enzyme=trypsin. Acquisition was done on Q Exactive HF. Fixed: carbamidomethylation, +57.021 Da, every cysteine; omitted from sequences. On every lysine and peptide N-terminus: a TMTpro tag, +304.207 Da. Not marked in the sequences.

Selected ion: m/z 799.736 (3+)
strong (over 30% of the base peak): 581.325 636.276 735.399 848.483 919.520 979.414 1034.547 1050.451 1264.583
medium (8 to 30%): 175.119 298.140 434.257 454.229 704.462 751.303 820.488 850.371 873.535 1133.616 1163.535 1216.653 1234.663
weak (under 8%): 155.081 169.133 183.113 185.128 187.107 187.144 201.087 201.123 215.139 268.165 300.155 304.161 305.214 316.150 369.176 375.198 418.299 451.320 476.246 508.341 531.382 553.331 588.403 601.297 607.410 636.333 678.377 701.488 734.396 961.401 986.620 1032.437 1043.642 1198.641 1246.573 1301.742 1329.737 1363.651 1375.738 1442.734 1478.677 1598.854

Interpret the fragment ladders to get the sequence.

In neutral form, the 3+ precursor at m/z 799.736 has a mass of 2396.186 Da.

y ladder (C-terminus first), start = water + proton (19.018):
y1 175.119: +156.101 = R
y2 304.161: +129.042 = E
y3 375.198: +71.037 = A
y4 476.246: +101.048 = T
y5 636.276: +160.030 = C(+57.02)
y6 751.303: +115.027 = D
y7 850.371: +99.068 = V
y8 979.414: +129.043 = E
y9 1050.451: +71.037 = A
y10 1163.535: +113.084 = L/I
y11 1264.583: +101.048 = T
y12 1363.651: +99.068 = V
y13 1478.677: +115.026 = D
Remainder from the last y ion to MH+: 918.52 = a stretch that the mass alone does not identify

The b series is read from the N-terminus and starts from a proton (1.007):
b1 434.257: +433.250 = E with the terminal +304.21
b2 581.325: +147.068 = F
b3 678.377: +97.052 = P
b4 735.399: +57.022 = G
b5 848.483: +113.084 = L/I
b6 919.520: +71.037 = A
b7 1034.547: +115.027 = D
b8 1133.616: +99.069 = V
b9 1234.663: +101.047 = T

Match = EFPGLADVTIAEVDCTAER, mass (calc.) = 2396.185 Da. The mass differences alone cannot distinguish L from I.

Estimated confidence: high, 99%
Assigned peaks: 175.119: y1; 304.161: y2; 375.198: y3; 476.246: y4; 636.276: y5; 751.303: y6; 850.371: y7; 979.414: y8; 1050.451: y9; 1163.535: y10; 1264.583: y11; 1363.651: y12; 1478.677: y13; 434.257: b1; 581.325: b2; 678.377: b3; 735.399: b4; 848.483: b5; 919.520: b6; 1034.547: b7; 1133.616: b8; 1234.663: b9; 961.401: y8-18; 1032.437: y9-18; 1246.573: y11-18; 1216.653: b9-18; 1329.737: b10-18; 553.331: a2; 820.488: a5; 155.081: internal PG; 183.113: internal VT-18; 185.128: internal LA; 187.144: internal TI-28; 201.087: internal AE; 201.123: internal VT; 215.139: internal TI; 268.165: internal PGL; 298.140: internal DVT-18; 300.155: internal LAD; 316.150: internal DVT; 454.229: internal PGLAD; 305.214: whole tag